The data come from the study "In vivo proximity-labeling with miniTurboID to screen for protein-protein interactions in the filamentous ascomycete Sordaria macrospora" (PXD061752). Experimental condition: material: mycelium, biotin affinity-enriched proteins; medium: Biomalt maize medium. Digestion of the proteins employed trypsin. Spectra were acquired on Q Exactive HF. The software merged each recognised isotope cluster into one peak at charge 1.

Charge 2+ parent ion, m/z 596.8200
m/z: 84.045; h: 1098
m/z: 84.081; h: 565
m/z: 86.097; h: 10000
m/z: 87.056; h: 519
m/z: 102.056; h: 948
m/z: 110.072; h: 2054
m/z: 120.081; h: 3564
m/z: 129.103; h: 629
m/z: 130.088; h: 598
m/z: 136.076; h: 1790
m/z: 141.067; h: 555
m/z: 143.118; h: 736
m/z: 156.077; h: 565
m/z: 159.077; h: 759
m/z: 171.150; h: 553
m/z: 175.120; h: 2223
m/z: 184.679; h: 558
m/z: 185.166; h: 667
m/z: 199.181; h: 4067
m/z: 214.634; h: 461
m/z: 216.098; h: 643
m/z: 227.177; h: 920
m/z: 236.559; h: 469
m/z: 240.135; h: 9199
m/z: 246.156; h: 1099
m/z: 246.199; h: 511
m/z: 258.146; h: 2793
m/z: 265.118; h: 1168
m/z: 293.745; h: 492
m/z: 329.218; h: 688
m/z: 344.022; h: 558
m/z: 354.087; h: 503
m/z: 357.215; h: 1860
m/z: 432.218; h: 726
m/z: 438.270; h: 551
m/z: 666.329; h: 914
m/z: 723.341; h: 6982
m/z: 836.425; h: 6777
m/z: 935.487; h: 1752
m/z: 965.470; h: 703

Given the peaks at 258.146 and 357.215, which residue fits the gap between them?
That is a gap of 99.069, so it matches valine (V) (residue mass 99.068).

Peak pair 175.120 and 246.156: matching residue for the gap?
The spacing comes out at 71.036. That corresponds to alanine (A), residue mass 71.037.

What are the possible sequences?
1) ASVVIGSFGEAR (confident, 99%)

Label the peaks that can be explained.
86.097 Imm-L/I, 240.135 b3-18, 723.341 y7, 836.425 y8, 120.081 Imm-F, 258.146 b3, 175.120 y1, 357.215 b4, 935.487 y9, 246.156 y2, 84.045 Imm-E-18, 102.056 Imm-E, 666.329 y6, 159.077 b2, 432.218 y4, 329.218 a4, 141.067 b2-18

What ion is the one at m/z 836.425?
The peak at m/z 836.425 is assigned to y8, which represents the last 8 residues (IGSFGEAR), charge 1+.

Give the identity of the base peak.
The peak at m/z 86.097 is the ion Imm-L/I, which here means the immonium ion of leucine or isoleucine.